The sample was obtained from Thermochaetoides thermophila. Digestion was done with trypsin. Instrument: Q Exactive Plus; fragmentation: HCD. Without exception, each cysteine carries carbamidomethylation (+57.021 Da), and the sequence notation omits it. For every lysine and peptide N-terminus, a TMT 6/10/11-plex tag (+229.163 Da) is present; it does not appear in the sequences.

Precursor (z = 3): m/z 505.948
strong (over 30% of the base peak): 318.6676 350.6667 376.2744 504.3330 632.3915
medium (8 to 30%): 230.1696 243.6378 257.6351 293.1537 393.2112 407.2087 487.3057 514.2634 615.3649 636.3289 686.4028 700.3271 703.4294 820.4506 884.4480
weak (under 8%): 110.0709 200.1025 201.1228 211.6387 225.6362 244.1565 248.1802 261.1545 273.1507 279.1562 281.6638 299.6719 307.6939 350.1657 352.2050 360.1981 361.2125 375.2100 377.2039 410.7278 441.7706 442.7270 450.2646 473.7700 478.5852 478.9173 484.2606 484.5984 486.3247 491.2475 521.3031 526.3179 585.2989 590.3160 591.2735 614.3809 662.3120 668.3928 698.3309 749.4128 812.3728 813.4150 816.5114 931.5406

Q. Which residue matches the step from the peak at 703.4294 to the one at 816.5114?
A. The residue matching the gap of 113.0820 is leucine or isoleucine (L/I), residue mass 113.0841.

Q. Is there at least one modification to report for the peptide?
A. Reportable modification: yes; oxidation on M1.

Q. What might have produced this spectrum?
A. M(ox)HADIAQQK (0.99)

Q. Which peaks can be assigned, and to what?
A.
- immonium H, 110.0709
- internal AQ, 200.1025
- tag ion, 230.1696
- y2-NH3^2, 244.1565
- b2^2, 257.6351
- b3^2, 293.1537
- b4^2, 350.6667
- y1, 376.2744
- b1, 377.2039
- b5^2, 407.2087
- b6^2, 442.7270
- b2-CH4SO, 450.2646
- y2-H2O, 486.3247
- y2-NH3, 487.3057
- y2, 504.3330
- b2, 514.2634
- b3-CH4SO, 521.3031
- b3, 585.2989
- y3-H2O, 614.3809
- y3-NH3, 615.3649
- y3, 632.3915
- b4-CH4SO, 636.3289
- y4-NH3, 686.4028
- b4, 700.3271
- y4, 703.4294
- b5-CH4SO, 749.4128
- b5, 813.4150
- y5, 816.5114
- b6-CH4SO, 820.4506
- b6, 884.4480
- y6, 931.5406

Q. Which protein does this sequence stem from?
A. MICOS complex subunit (CTHT_0053080, G0SDV0, Chaetomium thermophilum), residues 236 to 244.

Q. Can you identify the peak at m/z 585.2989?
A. The ion b3 gives the peak at m/z 585.2989; it corresponds to the first 3 residues (MHA), charge 1+.

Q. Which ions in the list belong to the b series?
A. b1, b2, b3, b4, b5 and b6.

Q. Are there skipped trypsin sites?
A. Missed sites: 0.